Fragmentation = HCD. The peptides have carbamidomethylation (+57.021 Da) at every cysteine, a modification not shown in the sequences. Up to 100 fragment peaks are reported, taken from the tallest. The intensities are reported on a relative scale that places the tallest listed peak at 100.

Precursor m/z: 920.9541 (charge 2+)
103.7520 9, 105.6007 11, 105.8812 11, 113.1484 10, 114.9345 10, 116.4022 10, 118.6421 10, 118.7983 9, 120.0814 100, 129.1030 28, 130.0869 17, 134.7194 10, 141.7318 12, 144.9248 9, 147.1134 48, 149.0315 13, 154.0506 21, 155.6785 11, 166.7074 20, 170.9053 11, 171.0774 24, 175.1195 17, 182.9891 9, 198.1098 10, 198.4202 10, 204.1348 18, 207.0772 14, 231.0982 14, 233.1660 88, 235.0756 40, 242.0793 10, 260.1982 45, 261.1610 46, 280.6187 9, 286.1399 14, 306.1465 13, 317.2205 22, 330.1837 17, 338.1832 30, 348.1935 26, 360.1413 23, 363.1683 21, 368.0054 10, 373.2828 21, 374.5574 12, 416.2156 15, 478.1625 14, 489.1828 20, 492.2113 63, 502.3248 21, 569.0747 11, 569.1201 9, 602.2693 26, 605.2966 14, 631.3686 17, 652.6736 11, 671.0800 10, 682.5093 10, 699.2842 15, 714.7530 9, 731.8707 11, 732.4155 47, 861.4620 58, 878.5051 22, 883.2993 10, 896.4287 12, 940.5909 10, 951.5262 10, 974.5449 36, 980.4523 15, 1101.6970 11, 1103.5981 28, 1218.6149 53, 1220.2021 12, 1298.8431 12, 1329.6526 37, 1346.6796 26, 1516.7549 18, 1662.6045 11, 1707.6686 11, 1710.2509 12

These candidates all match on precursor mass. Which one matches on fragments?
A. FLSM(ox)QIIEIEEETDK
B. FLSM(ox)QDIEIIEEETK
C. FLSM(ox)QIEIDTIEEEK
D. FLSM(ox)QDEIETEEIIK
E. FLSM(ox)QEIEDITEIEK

D: FLSM(ox)QDEIETEEIIK. Matched b and y ions stand at 5 for A, 8 for B, 5 for C, 14 for D and 6 for E.

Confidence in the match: almost certain
Assigned peaks: 120.0814 = imm F, 129.1030 = y1-H2O, 130.0869 = y1-NH3, 147.1134 = y1, 231.0982 = internal ET, 233.1660 = a2, 235.0756 = internal SM(ox), 260.1982 = y2, 261.1610 = b2, 330.1837 = b3-H2O, 348.1935 = b3, 360.1413 = internal ETE, 373.2828 = y3, 478.1625 = internal SM(ox)QD, 489.1828 = internal ETEE, 502.3248 = y4, 631.3686 = y5, 732.4155 = y6, 861.4620 = y7, 974.5449 = y8, 980.4523 = b8, 1103.5981 = y9, 1218.6149 = y10, 1329.6526 = y11-NH3, 1346.6796 = y11, 1516.7549 = y13-CH4SO